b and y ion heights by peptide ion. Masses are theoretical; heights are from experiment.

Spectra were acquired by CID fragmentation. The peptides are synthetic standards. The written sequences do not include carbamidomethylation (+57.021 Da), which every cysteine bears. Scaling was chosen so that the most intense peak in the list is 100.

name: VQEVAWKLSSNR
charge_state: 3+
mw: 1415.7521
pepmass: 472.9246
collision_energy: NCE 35
mass: [145.085, 175.119, 228.134, 232.117, 288.659, 289.162, 352.706, 357.177, 376.194, 421.232, 445.746, 456.245, 463.226, 477.774, 481.264, 521.290, 527.282, 530.799, 564.806, 576.310, 595.320, 659.349, 704.405, 713.362, 841.457, 890.484, 954.541, 961.521]
RelativeIntensity: [1, 1, 12, 1, 1, 1, 2, 4, 2, 2, 4, 3, 14, 1, 4, 1, 1, 13, 1, 9, 100, 21, 1, 2, 1, 1, 1, 1]
label: ["y2++", "y1", "b2", "y4++", "y5++", "y2", "y6++", "b3", "y3", "b7++", "y7++", "b4", "y4", "b8++", "y8++", "b9++", "b5", "y9++", "b10++", "y5", "y10++", "y11++", "y6", "b6", "b7", "y7", "b8", "y8"]

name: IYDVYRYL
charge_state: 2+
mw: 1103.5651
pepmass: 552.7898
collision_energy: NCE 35
mass: [277.155, 295.165, 357.203, 392.182, 405.711, 451.266, 487.243, 491.250, 496.248, 614.330, 654.313, 713.398, 810.414, 828.425, 973.478, 991.488]
RelativeIntensity: [30, 9, 1, 25, 3, 13, 25, 22, 11, 54, 5, 19, 17, 100, 10, 7]
label: ["b2", "y2", "y5++", "b3", "b6++", "y3", "b7++", "b4", "y7++", "y4", "b5", "y5", "b6", "y6", "b7", "y7"]

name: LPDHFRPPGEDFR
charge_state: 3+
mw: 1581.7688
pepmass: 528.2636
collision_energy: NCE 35
mass: [175.119, 211.144, 219.111, 232.119, 322.187, 326.171, 360.669, 383.703, 409.196, 432.230, 437.214, 463.230, 487.246, 509.267, 560.780, 566.257, 573.788, 610.298, 623.278, 631.302, 686.823, 704.836, 720.331, 766.399, 817.384, 960.505, 973.485, 1017.526]
RelativeIntensity: [1, 1, 1, 1, 52, 2, 1, 1, 2, 1, 1, 2, 2, 1, 7, 1, 1, 1, 1, 100, 15, 1, 1, 2, 1, 1, 1, 1]
label: ["y1", "b2", "y3++", "b4++", "y2", "b3", "y6++", "b6++", "y7++", "b7++", "y3", "b4", "y8++", "b9++", "y9++", "y4", "b10++", "b5", "y5", "b11++", "y11++", "b12++", "y6", "b6", "y7", "b8", "y8", "b9"]

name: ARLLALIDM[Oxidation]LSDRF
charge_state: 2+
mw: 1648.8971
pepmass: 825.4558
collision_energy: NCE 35
mass: [322.187, 341.230, 376.263, 437.214, 454.314, 524.246, 525.351, 563.284, 598.803, 637.330, 638.435, 655.345, 742.916, 751.519, 784.366, 866.546, 899.393, 1012.477, 1013.581, 1125.561, 1126.665, 1196.598, 1309.682, 1328.724, 1422.766]
RelativeIntensity: [18, 1, 1, 3, 2, 2, 4, 1, 1, 2, 5, 1, 24, 29, 70, 100, 3, 6, 4, 2, 5, 3, 2, 19, 2]
label: ["y2", "b3", "b7++", "y3", "b4", "y4", "b5", "y9++", "y10++", "y5", "b6", "y11++", "b13++", "b7", "y6", "b8", "y7", "y8", "b9", "y9", "b10", "y10", "y11", "b12", "y12"]

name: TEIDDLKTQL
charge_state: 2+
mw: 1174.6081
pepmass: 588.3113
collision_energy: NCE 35
mass: [231.098, 260.160, 301.697, 344.182, 359.211, 361.208, 408.211, 416.724, 458.735, 459.209, 473.266, 489.303, 522.764, 537.787, 574.235, 602.387, 687.320, 717.414, 815.415, 832.441, 916.462, 945.525, 1044.521]
RelativeIntensity: [46, 3, 1, 14, 1, 13, 3, 1, 17, 17, 18, 25, 100, 2, 10, 14, 26, 15, 17, 51, 60, 80, 11]
label: ["b2", "y2", "y5++", "b3", "y6++", "y3", "b7++", "y7++", "b8++", "b4", "y8++", "y4", "b9++", "y9++", "b5", "y5", "b6", "y6", "b7", "y7", "b8", "y8", "b9"]

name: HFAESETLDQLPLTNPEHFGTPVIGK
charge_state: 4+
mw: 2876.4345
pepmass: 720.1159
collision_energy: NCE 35
mass: [257.173, 285.135, 317.218, 351.148, 356.172, 394.549, 401.672, 409.742, 416.287, 458.214, 478.272, 485.214, 513.340, 515.727, 536.291, 542.793, 572.246, 573.986, 579.757, 591.319, 614.387, 616.672, 636.299, 648.341, 655.014, 671.409, 684.825, 687.329, 692.709, 698.865, 701.289, 726.392, 736.352, 741.367, 755.359, 755.407, 769.406, 791.891, 798.416, 802.337, 803.933, 818.477, 821.392, 841.431, 848.912, 860.475, 892.110, 897.439, 914.132, 915.421, 924.504, 955.536, 1030.448, 1030.490, 1038.560, 1084.579, 1104.024, 1158.506, 1181.631, 1183.058, 1271.590, 1370.695]
RelativeIntensity: [1, 1, 1, 1, 1, 1, 1, 1, 1, 2, 1, 1, 1, 3, 18, 1, 1, 2, 7, 2, 1, 1, 38, 2, 1, 1, 1, 1, 1, 2, 2, 1, 1, 1, 1, 1, 1, 1, 1, 3, 100, 1, 1, 1, 1, 7, 1, 1, 1, 3, 3, 1, 1, 1, 1, 1, 1, 5, 1, 1, 3, 1]
label: ["y5++", "b2", "y3", "b6++", "b3", "y11+++", "b7++", "y8++", "y4", "b8++", "y9++", "b4", "y5", "b9++", "y15+++", "y10++", "b5", "y16+++", "b10++", "y11++", "y6", "y17+++", "b11++", "y12++", "y18+++", "y7", "b12++", "b18+++", "y19+++", "y13++", "b6", "y20+++", "b19+++", "b13++", "b20+++", "y14++", "y21+++", "b14++", "y22+++", "b7", "y15++", "y8", "b22+++", "y23+++", "b15++", "y16++", "b24+++", "b16++", "y25+++", "b8", "y17++", "y9", "b9", "b18++", "y19++", "y10", "b19++", "b10", "y11", "b21++", "b11", "y25++"]

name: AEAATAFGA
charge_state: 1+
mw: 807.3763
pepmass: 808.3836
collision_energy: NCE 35
mass: [272.124, 294.145, 343.161, 365.182, 444.209, 466.230, 515.246, 537.267, 608.304, 662.314, 719.336, 737.346]
RelativeIntensity: [3, 3, 3, 1, 14, 10, 49, 3, 8, 100, 37, 1]
label: ["b3", "y3", "b4", "y4", "b5", "y5", "b6", "y6", "y7", "b7", "b8", "y8"]

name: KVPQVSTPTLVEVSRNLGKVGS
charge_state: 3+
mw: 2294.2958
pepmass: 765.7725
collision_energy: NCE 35
mass: [224.132, 227.145, 228.171, 262.140, 320.195, 325.223, 390.235, 419.245, 447.256, 453.282, 459.262, 469.769, 508.796, 526.311, 552.350, 560.340, 573.317, 575.845, 622.852, 639.382, 640.366, 674.383, 679.394, 729.917, 733.417, 740.430, 778.444, 811.467, 828.968, 830.484, 837.483, 868.489, 872.484, 917.516, 922.018, 925.031, 938.531, 953.541, 986.047, 1016.585, 1017.589, 1034.573, 1051.615, 1084.108, 1095.634, 1145.627, 1150.683, 1244.696, 1279.726, 1357.780, 1378.794, 1465.826, 1555.880, 1621.927, 1743.960]
RelativeIntensity: [1, 1, 1, 1, 1, 5, 1, 1, 2, 1, 1, 1, 2, 1, 1, 1, 1, 1, 1, 1, 3, 1, 2, 2, 3, 1, 10, 3, 6, 2, 1, 2, 32, 2, 45, 8, 1, 14, 5, 2, 12, 100, 1, 8, 1, 2, 1, 1, 1, 1, 1, 1, 1, 1, 1]
label: ["y5++", "b4++", "b2", "y3", "b6++", "b3", "y4", "b8++", "y5", "b4", "y9++", "b9++", "y10++", "b10++", "b5", "y6", "y11++", "b11++", "y12++", "b6", "b12++", "y7", "y13++", "y14++", "b14++", "b7", "y15++", "b15++", "y16++", "y8", "b8", "b16++", "y17++", "y9", "y18++", "b17++", "b9", "b18++", "y19++", "y10", "b19++", "y20++", "b10", "y21++", "b21++", "y11", "b11", "y12", "b12", "y13", "b13", "b14", "y15", "b15", "y17"]

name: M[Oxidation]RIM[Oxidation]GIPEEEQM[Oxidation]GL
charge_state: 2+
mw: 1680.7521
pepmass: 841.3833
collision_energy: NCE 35
mass: [304.144, 336.159, 416.214, 417.228, 464.217, 564.263, 593.260, 609.778, 621.285, 673.808, 722.303, 734.369, 747.325, 767.866, 775.836, 831.422, 851.345, 948.398, 960.464, 1061.482, 1089.507, 1118.503, 1218.549, 1265.539, 1346.608, 1378.623, 1493.643, 1534.724, 1550.665]
RelativeIntensity: [1, 2, 1, 1, 2, 4, 1, 1, 1, 2, 2, 95, 12, 1, 7, 1, 1, 100, 7, 1, 7, 3, 6, 1, 6, 1, 1, 1, 1]
label: ["b2", "y3", "b7++", "b3", "y4", "b4", "y5", "b10++", "b5", "b11++", "y6", "b6", "b12++", "y13++", "b13++", "b7", "y7", "y8", "b8", "y9", "b9", "y10", "b10", "y11", "b11", "y12", "b12", "y13", "b13"]

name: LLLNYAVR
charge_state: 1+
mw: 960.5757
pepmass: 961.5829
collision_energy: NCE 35
mass: [274.187, 340.259, 345.224, 454.302, 508.288, 617.366, 622.331, 688.403, 735.415, 787.471, 848.499]
RelativeIntensity: [5, 10, 50, 23, 100, 100, 59, 66, 94, 98, 39]
label: ["y2", "b3", "y3", "b4", "y4", "b5", "y5", "b6", "y6", "b7", "y7"]

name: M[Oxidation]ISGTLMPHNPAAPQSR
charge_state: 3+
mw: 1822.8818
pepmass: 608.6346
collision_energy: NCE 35
mass: [175.119, 244.135, 261.127, 262.151, 279.653, 315.172, 348.159, 363.698, 390.210, 405.180, 487.262, 489.249, 492.736, 506.228, 537.776, 549.757, 558.299, 598.284, 603.296, 619.312, 629.337, 633.802, 659.838, 669.321, 710.362, 717.847, 726.389, 738.872, 750.352, 782.388, 825.392, 838.930, 840.432, 847.405, 977.491, 984.464, 1074.544, 1098.507, 1205.584]
RelativeIntensity: [1, 1, 9, 1, 1, 1, 6, 1, 1, 1, 6, 12, 2, 2, 18, 5, 7, 1, 1, 2, 1, 1, 5, 2, 7, 3, 12, 25, 3, 100, 1, 3, 4, 1, 1, 1, 2, 1, 1]
label: ["y1", "y4++", "b2", "y2", "y5++", "y6++", "b3", "y7++", "y3", "b4", "y4", "y9++", "b9++", "b5", "y10++", "b10++", "y5", "b11++", "y11++", "b6", "y6", "b12++", "y12++", "b13++", "y13++", "b14++", "y7", "y14++", "b7", "y15++", "b16++", "y16++", "y8", "b8", "y9", "b9", "y10", "b10", "y11"]

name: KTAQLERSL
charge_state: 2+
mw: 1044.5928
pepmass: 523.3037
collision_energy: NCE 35
mass: [215.126, 219.134, 230.150, 271.668, 301.187, 309.184, 336.190, 373.214, 375.235, 414.240, 429.246, 457.756, 504.278, 542.330, 617.362, 671.372, 745.420, 816.457, 827.473, 914.505, 917.505]
RelativeIntensity: [1, 2, 6, 1, 3, 1, 1, 1, 20, 17, 1, 16, 25, 5, 35, 7, 23, 80, 1, 1, 100]
label: ["b4++", "y2", "b2", "b5++", "b3", "y5++", "b6++", "y6++", "y3", "b7++", "b4", "b8++", "y4", "b5", "y5", "b6", "y6", "y7", "b7", "b8", "y8"]

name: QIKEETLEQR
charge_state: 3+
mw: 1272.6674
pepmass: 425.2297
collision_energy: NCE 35
mass: [152.092, 175.119, 185.626, 216.614, 242.150, 250.147, 273.156, 303.178, 314.669, 323.680, 365.193, 370.245, 388.201, 421.735, 432.220, 452.722, 486.256, 499.287, 545.304, 550.285, 573.312, 646.352, 729.378, 775.394, 842.462, 904.437]
RelativeIntensity: [1, 11, 1, 5, 7, 1, 33, 54, 4, 15, 8, 1, 2, 1, 100, 4, 9, 2, 39, 5, 14, 8, 9, 1, 1, 1]
label: ["y2++", "y1", "b3++", "y3++", "b2", "b4++", "y4++", "y2", "b5++", "y5++", "b6++", "b3", "y6++", "b7++", "y3", "y7++", "b8++", "b4", "y4", "b9++", "y9++", "y5", "b6", "y6", "b7", "y7"]